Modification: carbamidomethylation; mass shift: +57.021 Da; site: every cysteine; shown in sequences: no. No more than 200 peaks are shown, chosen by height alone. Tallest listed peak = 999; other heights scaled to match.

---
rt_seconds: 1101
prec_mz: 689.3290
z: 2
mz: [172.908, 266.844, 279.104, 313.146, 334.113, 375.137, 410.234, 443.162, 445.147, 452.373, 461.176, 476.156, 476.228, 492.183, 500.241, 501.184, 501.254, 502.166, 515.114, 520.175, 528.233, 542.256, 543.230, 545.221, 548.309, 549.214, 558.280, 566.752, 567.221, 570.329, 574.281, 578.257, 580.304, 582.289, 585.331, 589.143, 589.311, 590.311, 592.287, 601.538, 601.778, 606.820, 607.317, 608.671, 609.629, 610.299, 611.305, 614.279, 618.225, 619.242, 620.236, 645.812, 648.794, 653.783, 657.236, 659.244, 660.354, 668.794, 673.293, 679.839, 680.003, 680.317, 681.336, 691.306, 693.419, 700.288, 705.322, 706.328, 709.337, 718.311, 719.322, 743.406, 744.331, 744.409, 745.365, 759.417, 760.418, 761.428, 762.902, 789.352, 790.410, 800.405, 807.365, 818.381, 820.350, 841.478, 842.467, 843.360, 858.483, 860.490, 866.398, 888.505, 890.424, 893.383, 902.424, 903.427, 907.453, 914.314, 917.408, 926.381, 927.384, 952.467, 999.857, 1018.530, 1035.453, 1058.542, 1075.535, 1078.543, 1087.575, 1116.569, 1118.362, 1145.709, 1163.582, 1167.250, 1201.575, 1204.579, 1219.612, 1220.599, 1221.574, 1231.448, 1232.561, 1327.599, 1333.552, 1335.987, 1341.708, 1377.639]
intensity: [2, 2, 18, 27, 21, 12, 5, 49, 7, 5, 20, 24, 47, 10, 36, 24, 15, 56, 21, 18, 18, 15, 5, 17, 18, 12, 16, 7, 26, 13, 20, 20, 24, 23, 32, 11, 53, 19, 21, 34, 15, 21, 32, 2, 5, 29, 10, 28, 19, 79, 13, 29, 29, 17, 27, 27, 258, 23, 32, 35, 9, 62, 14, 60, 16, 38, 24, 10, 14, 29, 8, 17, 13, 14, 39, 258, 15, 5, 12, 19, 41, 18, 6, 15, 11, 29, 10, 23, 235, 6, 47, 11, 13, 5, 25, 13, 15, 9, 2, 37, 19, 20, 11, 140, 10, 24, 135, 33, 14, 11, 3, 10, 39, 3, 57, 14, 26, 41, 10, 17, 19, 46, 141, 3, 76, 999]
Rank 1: SAGSGCVVALEAEK
Confidence: 99%
Modified residues: only the fixed ones
Theoretical neutral mass: 1376.6606 Da
Error: -12.4 ppm
Explained intensity: 36%
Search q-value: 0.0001
Protein match: Thioredoxin reductase (PDIGIT_LOCUS5199, A0A9W4XKS2)
Location: 306-319
Taxon: Periconia digitata
Measured neutral mass: 1376.643 Da
Cleavage: one end was not made by the enzyme
Fragment assignments: y(4) at 476.228, y(5) at 589.311, y(6) at 660.354, y(7) at 759.417, y(8) at 858.483, y(9) at 1018.530, y(10) at 1075.535, y(12) at 1219.612, y(12)++ at 610.299, y(13)++ at 645.812, b(6) at 520.175, b(7) at 619.242, b(8) at 718.311, b(9) at 789.352, b(10) at 902.424, y(8)-NH3 at 841.478, y(9)-NH3++ at 501.254, y(12)-H2O at 1201.575, y(12)-NH3++ at 601.778, b(6)-H2O at 502.166, b(8)-H2O at 700.288, a(6) at 492.183, prec-H2O++ at 680.317, y(5) isotope at 590.311, y(7) isotope at 760.418, y(7) 2nd isotope at 761.428, b(10) isotope at 903.427

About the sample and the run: Species: Periconia digitata. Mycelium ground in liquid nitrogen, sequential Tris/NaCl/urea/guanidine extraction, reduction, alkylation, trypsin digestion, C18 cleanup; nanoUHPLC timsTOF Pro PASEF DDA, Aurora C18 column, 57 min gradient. Sample details: strain: Y3 (CNCM I-4278); material: mycelium. The protease used was trypsin. The data come from timsTOF Pro.